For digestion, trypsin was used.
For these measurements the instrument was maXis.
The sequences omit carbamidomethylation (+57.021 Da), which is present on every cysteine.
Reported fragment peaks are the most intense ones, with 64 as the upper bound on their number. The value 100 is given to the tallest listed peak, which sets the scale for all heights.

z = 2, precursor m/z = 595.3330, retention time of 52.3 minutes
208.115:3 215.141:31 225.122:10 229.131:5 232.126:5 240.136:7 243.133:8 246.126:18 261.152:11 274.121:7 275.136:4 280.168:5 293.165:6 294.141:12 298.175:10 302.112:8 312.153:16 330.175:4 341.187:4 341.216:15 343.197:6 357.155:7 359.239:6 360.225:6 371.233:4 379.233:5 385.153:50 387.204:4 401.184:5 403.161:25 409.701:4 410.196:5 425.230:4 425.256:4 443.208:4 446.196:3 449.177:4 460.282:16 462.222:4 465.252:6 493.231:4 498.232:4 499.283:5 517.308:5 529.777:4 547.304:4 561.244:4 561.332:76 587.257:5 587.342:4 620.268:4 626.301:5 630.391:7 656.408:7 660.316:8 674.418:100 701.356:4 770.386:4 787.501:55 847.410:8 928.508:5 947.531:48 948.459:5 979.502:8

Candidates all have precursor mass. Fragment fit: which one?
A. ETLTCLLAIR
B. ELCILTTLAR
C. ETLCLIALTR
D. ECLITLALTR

Option B. In terms of matched b and y ions, the counts are 1 for A, 8 for B, 1 for C and 4 for D.

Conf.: 99%
Assigned peaks: 359.239 [y3] | 460.282 [y4] | 561.332 [y5] | 674.418 [y6] | 787.501 [y7] | 947.531 [y8] | 243.133 [b2] | 403.161 [b3] | 229.131 [y2-NH3] | 656.408 [y6-H2O] | 225.122 [b2-H2O] | 385.153 [b3-H2O] | 498.232 [b4-H2O] | 215.141 [a2] | 246.126 [internal LC-CO] | 274.121 [internal LC] | 387.204 [internal LCI]